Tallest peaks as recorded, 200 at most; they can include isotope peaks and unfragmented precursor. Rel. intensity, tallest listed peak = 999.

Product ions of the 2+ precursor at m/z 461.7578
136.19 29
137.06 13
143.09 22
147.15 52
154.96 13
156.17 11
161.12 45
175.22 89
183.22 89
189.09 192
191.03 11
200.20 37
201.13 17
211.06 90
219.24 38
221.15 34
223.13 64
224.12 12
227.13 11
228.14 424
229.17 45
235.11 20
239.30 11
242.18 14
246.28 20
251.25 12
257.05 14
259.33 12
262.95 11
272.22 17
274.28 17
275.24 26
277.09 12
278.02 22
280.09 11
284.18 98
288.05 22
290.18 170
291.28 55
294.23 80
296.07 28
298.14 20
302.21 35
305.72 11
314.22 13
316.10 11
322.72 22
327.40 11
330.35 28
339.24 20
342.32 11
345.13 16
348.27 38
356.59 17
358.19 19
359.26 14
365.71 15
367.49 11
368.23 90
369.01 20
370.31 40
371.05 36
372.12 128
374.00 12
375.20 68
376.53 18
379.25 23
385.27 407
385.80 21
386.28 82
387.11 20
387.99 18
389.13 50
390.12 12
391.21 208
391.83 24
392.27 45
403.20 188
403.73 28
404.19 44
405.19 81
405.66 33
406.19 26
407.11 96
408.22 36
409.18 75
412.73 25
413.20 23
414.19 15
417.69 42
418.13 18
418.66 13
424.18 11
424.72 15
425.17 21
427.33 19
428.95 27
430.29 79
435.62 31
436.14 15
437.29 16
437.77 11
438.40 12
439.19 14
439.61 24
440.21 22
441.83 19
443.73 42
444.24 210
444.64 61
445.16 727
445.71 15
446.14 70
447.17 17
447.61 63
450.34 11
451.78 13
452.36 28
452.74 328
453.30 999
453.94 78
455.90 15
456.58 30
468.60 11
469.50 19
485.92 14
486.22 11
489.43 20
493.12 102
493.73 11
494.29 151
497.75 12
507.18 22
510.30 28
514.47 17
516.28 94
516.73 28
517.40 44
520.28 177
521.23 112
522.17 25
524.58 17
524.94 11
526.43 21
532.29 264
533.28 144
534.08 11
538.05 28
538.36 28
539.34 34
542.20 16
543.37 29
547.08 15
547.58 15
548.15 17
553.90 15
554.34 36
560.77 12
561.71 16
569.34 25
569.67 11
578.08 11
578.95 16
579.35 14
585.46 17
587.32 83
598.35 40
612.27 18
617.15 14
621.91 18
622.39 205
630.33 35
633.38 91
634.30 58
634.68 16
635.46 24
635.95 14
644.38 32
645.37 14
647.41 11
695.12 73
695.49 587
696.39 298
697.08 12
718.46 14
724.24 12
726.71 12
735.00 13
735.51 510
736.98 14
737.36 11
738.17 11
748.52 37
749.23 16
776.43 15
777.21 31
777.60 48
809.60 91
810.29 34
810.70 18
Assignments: 175.22 [y1 +R]; 385.27 [y3 +PI]; 532.29 [y4 +F]; 695.49 [y5 +Y]; 405.19 [y6²⁺ +N]; 228.14 [b2 +IN]; 391.21 [b3 +Y]; 538.36 [b4 +F]; 368.23 [y3-NH3]; 211.06 [b2-NH3]; 520.28 [b4-H2O]; 200.20 [a2]; 452.74 [p-H2O²⁺]; 696.39 [y5 13C]
First choice: INYFPIR
ID confidence: very strong
Modified residues: none; Theoretical neutral mass: 921.5072 Da; Share of listed intensity explained: 27%; Cleavages seen: 5 of 6; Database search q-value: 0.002; Source protein: Plastid lipid-associated protein/fibrillin conserved domain-containing protein (AB1Y20_016017, A0AB34K1W7); Location: 125-131; Taxon: Prymnesium parvum; Precursor neutral mass: 921.501 Da; Order taken from the database: P5-I6

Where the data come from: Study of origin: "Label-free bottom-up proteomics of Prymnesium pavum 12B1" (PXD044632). The sample material stems from Prymnesium parvum. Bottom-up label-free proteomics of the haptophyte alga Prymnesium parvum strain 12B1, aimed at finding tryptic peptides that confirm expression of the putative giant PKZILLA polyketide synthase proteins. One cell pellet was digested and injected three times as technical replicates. The sample: strain: 12B1; material: lyophilized cell pellet; extract: tryptic peptides (urea/SDS lysate). Protease: trypsin. MS/MS on Orbitrap Fusion, fragmentation by CID. Fragment masses are of low resolution, good to about 0.5 m/z.